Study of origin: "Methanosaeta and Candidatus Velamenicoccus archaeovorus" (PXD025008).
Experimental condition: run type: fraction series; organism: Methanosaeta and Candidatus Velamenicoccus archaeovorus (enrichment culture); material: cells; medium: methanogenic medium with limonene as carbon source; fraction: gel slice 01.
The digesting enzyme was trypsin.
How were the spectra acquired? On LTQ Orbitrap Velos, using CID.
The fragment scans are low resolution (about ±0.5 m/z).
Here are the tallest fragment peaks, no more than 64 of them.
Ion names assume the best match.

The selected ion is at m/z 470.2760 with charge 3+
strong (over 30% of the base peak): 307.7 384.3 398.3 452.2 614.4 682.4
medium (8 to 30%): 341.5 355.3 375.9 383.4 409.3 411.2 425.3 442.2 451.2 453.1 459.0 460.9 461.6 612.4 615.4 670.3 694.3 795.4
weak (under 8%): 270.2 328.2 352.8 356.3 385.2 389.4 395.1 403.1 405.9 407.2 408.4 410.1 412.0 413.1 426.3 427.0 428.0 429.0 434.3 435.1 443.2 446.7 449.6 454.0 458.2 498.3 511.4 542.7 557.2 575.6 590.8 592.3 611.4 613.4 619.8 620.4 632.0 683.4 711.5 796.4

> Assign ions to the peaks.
[(614.4, "y5"), (307.7, "y5(2+)"), (270.2, "b3"), (383.4, "b4"), (682.4, "b7"), (795.4, "b8"), (398.3, "b8(2+)"), (355.3, "y6-18(2+) or a4"), (615.4, "y5 M+1"), (683.4, "b7 M+1"), (796.4, "b8 M+1")]

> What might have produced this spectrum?
VAVIQGNIPQEIK
P(correct): 99%